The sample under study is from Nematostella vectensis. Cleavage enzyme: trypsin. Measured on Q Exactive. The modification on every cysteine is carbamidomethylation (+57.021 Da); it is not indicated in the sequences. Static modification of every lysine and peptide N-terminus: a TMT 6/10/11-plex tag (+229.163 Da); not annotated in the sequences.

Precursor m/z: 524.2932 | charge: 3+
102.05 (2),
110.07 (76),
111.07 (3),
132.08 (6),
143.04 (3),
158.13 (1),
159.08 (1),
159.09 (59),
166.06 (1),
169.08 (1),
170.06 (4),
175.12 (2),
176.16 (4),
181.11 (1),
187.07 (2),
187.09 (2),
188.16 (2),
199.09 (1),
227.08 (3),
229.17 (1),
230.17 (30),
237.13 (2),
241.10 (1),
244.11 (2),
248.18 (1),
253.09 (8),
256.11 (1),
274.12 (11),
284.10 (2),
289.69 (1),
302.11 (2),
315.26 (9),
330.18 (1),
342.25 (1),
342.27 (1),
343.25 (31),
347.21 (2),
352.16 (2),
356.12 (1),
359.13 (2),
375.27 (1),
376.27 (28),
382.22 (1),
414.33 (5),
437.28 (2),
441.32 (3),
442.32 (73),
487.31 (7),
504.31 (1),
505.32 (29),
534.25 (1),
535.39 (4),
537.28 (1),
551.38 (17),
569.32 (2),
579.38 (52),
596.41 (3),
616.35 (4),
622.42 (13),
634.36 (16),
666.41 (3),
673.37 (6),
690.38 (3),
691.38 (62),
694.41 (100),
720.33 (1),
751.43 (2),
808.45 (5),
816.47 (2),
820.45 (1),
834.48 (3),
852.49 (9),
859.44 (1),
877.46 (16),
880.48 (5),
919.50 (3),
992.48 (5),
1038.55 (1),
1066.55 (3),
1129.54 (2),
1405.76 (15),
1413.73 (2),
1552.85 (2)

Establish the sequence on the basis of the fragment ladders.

The uncharged mass of the precursor at m/z 524.2932 (3+) is 1569.858 Da.

Here is the y series, read from the C-terminus and starting from water plus a proton (19.018):
y1 376.27: +357.25 = K(+229.16)
y2 505.32: +129.05 = E
y3 634.36: +129.04 = E
y4 691.38: +57.02 = G
y5 877.46: +186.08 = W
y6 992.48: +115.02 = D
y7 1129.54: +137.06 = H
What remains between the final y ion and the whole peptide (MH+)? 441.33 = possibly L/I + V, after taking off the terminal +229.16 (order not shown)

b series | from N-terminus | start H+ (1.007):
b1 343.25: +342.24 = L/I with the terminal +229.16
b2 442.32: +99.07 = V
b3 579.38: +137.06 = H
b4 694.41: +115.03 = D
b5 880.48: +186.07 = W
b? 1066.55: +186.07 = possibly W, or A + D, or E + G (order not shown)
Subtract the last b ion from the whole peptide (MH+, less water): 486.30 = possibly E + K(+229.16) (order not shown)

Peptide: IVHDWGEEK | calculated mass: 1569.856 Da. The ladders do not distinguish L from I.

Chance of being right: 99%
Ion assignments: 102.05 -> imm(E), 110.07 -> imm(H), 111.07 -> imm(H) isotope, 159.08 -> internal GE-CO, 159.09 -> imm(W), 187.07 -> internal GE, 230.17 -> cleaved tag, 237.13 -> internal VH, 244.11 -> internal WG, 253.09 -> internal HD, 274.12 -> internal DW-CO, 302.11 -> internal DW, 315.26 -> a1, 343.25 -> b1, 352.16 -> internal VHD, 359.13 -> internal DWG, 376.27 -> y1, 414.33 -> a2, 442.32 -> b2, 487.31 -> y2-H2O, 505.32 -> y2, 551.38 -> a3, 579.38 -> b3, 616.35 -> y3-H2O, 634.36 -> y3, 666.41 -> a4, 673.37 -> y4-H2O, 691.38 -> y4, 694.41 -> b4, 852.49 -> a5, 859.44 -> y5-H2O, 877.46 -> y5, 880.48 -> b5, 919.50 -> b6-H2O, 992.48 -> y6, 1038.55 -> a7, 1066.55 -> b7, 1129.54 -> y7